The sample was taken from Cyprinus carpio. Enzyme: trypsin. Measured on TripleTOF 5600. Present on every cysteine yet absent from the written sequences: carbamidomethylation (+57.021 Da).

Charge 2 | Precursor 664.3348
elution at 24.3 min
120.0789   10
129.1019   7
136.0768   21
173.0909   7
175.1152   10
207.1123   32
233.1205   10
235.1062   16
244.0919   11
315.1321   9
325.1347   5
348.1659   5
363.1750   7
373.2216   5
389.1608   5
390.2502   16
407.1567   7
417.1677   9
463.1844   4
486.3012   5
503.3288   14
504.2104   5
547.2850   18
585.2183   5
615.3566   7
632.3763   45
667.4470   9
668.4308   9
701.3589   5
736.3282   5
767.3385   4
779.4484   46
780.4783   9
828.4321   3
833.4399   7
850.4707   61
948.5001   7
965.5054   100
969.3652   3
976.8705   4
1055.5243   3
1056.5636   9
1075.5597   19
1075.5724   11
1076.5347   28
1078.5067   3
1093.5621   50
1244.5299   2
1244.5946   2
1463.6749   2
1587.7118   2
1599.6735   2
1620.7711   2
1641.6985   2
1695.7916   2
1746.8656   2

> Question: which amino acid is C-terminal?
Arginine, i.e. R.

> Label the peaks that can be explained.
* 390.2502 = y3 +SKR
* 503.3288 = y4 +I
* 632.3763 = y5 +E
* 779.4484 = y6 +F
* 850.4707 = y7 +A
* 965.5054 = y8 +D
* 1093.5621 = y9 +Q
* 547.2850 = y9(2+)
* 235.1062 = b2 +AY
* 373.2216 = y3-NH3
* 486.3012 = y4-NH3
* 615.3566 = y5-NH3
* 833.4399 = y7-NH3
* 1075.5597 = y9-H2O
* 1076.5347 = y9-NH3
* 207.1123 = a2
* 244.0919 = internal QD
* 315.1321 = internal QDA
* 407.1567 = internal YQD
* 463.1844 = internal DAFE
* 120.0789 = immonium F
* 136.0768 = immonium Y

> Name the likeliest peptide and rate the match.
{"AYQDAFEISKR": "99%"}